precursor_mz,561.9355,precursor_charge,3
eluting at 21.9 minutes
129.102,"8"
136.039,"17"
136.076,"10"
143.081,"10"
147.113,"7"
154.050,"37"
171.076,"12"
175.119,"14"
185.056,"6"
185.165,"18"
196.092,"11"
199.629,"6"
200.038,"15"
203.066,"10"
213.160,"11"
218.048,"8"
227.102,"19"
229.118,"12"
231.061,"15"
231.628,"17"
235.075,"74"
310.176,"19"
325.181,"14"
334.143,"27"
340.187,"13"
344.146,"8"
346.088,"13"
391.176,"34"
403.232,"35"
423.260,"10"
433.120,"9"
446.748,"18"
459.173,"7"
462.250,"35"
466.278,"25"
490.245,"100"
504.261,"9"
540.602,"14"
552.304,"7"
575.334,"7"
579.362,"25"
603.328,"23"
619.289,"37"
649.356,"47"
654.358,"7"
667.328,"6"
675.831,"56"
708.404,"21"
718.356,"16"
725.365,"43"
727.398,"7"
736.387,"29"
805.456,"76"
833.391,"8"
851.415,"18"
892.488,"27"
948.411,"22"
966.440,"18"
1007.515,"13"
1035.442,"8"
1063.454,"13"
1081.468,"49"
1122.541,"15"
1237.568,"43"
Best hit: RSM[Oxidation]VLDDDSPEIYK, high, 99%
Molecular formula: C71H114N18O27S
Intensity explained: 44%
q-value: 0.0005
Observed mass: 1682.785 Da
Annotation:
b4: 490.25
y9: 1081.47
y5: 649.36
a4: 462.25
b3: 391.18
y6: 736.39
int(SM[Oxidation]V): 334.14
b5: 603.33
b8: 948.41
y2: 310.18
y8: 966.44
y7: 851.42
b6: 718.36
precursor-64^3+: 540.60
y5^2+: 325.18
int(PEI): 340.19
int(DDD): 346.09
y9-18: 1063.45
b3^2+: 196.09
y3: 423.26
immonium Y: 136.08
int(DDDS): 433.12
y1-18: 129.10
int(LDD): 344.15
b9: 1035.44
b6-64: 654.36
y1: 147.11
y4: 552.30
int(LDDD): 459.17
a5: 575.33

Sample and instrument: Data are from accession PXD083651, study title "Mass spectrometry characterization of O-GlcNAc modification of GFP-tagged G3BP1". Species in the dataset: Homo sapiens and Rattus norvegicus. The study asks whether O-GlcNAcylation regulates stress granule formation in cardiomyocytes through the stress granule scaffold G3BP1. EGFP-tagged human G3BP1 was expressed in rat H9c2 cardiac cells, affinity purified, and the gel band was analysed by LC-MS/MS to map O-GlcNAc sites. Adenoviral EGFP-G3BP1 in H9c2 cells, GFP-Trap immunoprecipitation, SDS-PAGE, excised ~79 kDa doublet (bands a-b), in-gel trypsin digestion, C18 desalting; nanoLC on Orbitrap Fusion Lumos, data-dependent HCD-triggered EThcD (HexNAc oxonium ion triggered). Sample conditions: strain: H9c2; material: cardiomyoblast cells, GFP-Trap eluate gel band; genotype: overexpression of human EGFP-G3BP1 (adenovirus); dose: MOI 50; time: 24 h after transduction; medium: DMEM with 10% fetal bovine serum; extract: GFP-Trap pull-down, in-gel trypsin digest; fraction: gel bands a-b (~79 kDa doublet). The proteins had been digested by trypsin. Instrument: Orbitrap Fusion Lumos, HCD.